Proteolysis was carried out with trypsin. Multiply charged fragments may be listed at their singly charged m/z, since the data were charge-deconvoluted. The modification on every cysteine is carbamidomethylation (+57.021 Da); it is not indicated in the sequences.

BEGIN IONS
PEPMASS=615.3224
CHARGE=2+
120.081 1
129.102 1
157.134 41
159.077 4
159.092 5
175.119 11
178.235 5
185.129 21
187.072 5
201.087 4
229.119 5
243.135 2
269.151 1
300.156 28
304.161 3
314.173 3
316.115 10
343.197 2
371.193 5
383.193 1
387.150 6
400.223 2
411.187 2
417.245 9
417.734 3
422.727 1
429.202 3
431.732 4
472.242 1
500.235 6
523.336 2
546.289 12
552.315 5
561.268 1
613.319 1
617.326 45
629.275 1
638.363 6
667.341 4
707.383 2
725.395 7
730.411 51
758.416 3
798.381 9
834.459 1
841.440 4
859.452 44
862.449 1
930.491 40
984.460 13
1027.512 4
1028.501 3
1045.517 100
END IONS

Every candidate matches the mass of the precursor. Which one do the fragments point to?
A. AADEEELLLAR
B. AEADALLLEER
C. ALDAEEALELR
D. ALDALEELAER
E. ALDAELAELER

Choice E (ALDAELAELER).

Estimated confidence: confident
Marked peaks: 175.119 y1, 304.161 y2, 417.245 y3, 546.289 y4, 617.326 y5, 730.411 y6, 859.452 y7, 930.491 y8, 1045.517 y9, 185.129 b2, 300.156 b3, 371.193 b4, 500.235 b5, 613.319 b6, 400.223 y3-NH3, 841.440 y7-H2O, 1027.512 y9-H2O, 157.134 a2, 343.197 a4, 472.242 a5, 159.077 int(DA-CO), 187.072 int(DA), 201.087 int(AE), 229.119 int(LD), 243.135 int(EL), 314.173 int(AEL), 316.115 int(DAE)